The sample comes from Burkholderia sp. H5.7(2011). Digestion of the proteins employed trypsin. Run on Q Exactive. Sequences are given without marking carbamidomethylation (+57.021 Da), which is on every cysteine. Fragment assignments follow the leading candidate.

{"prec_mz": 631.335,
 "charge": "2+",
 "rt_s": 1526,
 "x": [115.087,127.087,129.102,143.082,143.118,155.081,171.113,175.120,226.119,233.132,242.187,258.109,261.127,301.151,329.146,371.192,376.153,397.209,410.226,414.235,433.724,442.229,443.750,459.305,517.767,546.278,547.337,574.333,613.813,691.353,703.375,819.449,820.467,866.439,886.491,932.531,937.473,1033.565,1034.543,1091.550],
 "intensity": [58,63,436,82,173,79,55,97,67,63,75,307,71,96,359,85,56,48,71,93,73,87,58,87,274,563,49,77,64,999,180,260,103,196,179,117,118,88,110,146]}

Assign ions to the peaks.
a2 at 143.118, b2 at 171.113, y1 at 175.120, internal GPA at 226.119, y7++ at 433.724, y4 at 459.305, y9++ at 517.767, y10++ at 546.278, y5 at 574.333, y6 at 703.375, y7 at 866.439, y8 at 937.473, y10 at 1091.550

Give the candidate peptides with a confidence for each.
GIGPAYEDKVGR, 99%
Probable second peptide in the scan: AADALKPANSFR, charge 2, m/z 630.84; its peaks: b2 at 143.082, b3 at 258.109, b4 at 329.146, b5 at 442.229, y6 at 691.353, y7 at 819.449, y8 at 932.531